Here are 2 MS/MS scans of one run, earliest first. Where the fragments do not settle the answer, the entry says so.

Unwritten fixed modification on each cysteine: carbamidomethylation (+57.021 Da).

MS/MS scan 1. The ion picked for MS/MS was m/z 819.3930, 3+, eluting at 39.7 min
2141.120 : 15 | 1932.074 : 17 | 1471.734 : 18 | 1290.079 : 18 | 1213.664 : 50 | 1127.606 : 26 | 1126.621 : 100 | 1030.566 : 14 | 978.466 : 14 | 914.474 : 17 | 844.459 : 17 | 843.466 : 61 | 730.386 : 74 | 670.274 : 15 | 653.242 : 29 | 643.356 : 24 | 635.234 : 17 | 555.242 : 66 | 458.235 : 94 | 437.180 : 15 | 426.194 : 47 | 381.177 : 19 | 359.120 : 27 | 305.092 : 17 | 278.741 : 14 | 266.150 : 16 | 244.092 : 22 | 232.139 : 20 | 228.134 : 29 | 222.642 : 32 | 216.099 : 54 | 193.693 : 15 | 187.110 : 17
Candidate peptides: no confident match

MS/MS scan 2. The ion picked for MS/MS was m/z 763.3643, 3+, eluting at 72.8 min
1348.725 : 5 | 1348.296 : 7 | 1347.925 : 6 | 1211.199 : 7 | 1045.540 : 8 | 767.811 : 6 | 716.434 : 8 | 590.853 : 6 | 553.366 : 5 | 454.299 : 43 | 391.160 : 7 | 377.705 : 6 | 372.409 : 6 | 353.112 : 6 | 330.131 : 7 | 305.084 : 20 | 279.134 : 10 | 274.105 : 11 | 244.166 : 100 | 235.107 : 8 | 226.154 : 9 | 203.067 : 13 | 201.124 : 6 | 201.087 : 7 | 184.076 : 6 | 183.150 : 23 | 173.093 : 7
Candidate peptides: unassigned

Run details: Taxonomy: Sordaria macrospora. Peptides were generated by digestion with trypsin. Mass spectrometer: Q Exactive HF. Fragmentation method: HCD.